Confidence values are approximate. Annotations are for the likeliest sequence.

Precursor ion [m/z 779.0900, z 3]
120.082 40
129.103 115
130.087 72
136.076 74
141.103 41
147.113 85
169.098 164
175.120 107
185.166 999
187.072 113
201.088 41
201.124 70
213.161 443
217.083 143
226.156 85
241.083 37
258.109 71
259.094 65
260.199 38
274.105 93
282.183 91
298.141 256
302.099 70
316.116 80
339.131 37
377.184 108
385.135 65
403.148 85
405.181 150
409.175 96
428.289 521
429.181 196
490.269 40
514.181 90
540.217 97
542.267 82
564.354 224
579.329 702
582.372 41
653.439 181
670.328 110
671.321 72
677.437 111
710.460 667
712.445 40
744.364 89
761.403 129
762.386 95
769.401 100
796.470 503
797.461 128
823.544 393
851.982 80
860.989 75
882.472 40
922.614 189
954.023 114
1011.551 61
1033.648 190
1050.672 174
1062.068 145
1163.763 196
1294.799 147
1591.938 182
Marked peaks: 185.166 a2 | 710.460 y7 | 428.289 y4 | 796.470 y15++ | 213.161 b2 | 823.544 y8 | 298.141 EPA internal | 1163.763 y11 | 429.181 PAEM internal | 1033.648 y10-NH3 | 922.614 y9 | 1591.938 y15 | 653.439 y6 | 1050.672 y10 | 169.098 PA internal | 1294.799 y12 | 1062.068 y20++ | 217.083 TD internal | 129.103 y1-H2O | 954.023 y18++ | 187.072 GE internal | 670.328 PAEMIQ internal | 274.105 TDG internal | 282.183 PAL internal | 403.148 TDGE internal | 147.113 y1 | 226.156 PK internal | 542.267 PAEMI internal | 316.116 GEE internal | 851.982 y16-H2O++ | 860.989 y16++ | 130.087 y1-NH3 | 201.124 VT internal | 302.099 DGE internal | 259.094 EE internal | 201.088 AE internal | 141.103 PA-CO internal | 260.199 y2 | 241.083 EE-H2O internal
Likeliest peptide: IVTDGEEPAEMIQVLGPKPALK
Confidence in the match: probable
Modifications: none
Calculated mass: 2334.2505 Da
Intensity explained: 72%
Cleavages seen: 14 of 21
Species: Homo sapiens
Residues whose order the peaks leave open: I1-V2, T3-D4, G5-E6, P8-E10, P17-K18, P19-A20

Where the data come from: The analysed material came from Homo sapiens. The data were collected using HCD fragmentation.